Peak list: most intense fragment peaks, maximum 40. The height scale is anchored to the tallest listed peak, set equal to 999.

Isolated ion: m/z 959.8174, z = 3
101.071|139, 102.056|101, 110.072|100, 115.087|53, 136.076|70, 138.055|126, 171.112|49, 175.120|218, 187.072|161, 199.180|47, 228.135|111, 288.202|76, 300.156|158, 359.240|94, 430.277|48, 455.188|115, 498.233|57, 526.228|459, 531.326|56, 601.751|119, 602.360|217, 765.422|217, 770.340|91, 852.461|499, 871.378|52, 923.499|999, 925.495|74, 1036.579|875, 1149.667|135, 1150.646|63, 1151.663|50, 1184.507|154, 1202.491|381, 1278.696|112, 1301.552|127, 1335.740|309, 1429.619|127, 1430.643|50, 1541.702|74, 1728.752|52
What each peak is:
y1 +R 175.12
y2 +L 288.20
y3 +A 359.24
y4 +A 430.28
y5 +T 531.33
y6 +A 602.36
y7 +Y 765.42
y8 +S 852.46
y9 +A 923.50
y10 +L 1036.58
y11 +I 1149.67
y12 +E 1278.70
y13 +G 1335.74
b4 455.19
b5 +A 526.23
b7 +PF 770.34
b8 +T 871.38
b11 +ESD 1202.49
b11²⁺ 601.75
b12 +V 1301.55
b13 +Q 1429.62
b16 +IGE 1728.75
b11-H2O 1184.51
a5 498.23
int IG 171.11
int GE 187.07
int VQ 228.14
int IGE 300.16
immonium Q 101.07
immonium E 102.06
immonium H 110.07
immonium Y 136.08
Possible peptides:
- STEHAPFTESDVQIGEILASYATAALR [99%]
PTMs: none
Theoretical neutral mass: 2876.4192 Da
Intensity explained: 92%
Bond coverage: 20 of 26
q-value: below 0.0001
Protein match: PPM-type phosphatase domain-containing protein (HMPREF9195_01936, A0AA87TEH6)
Position in protein: 270-296

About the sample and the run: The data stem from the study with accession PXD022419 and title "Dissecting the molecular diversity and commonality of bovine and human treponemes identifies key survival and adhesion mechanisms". Recorded for this sample: material: cell pellet. The enzyme used for digestion was trypsin. The spectra were recorded on Q Exactive.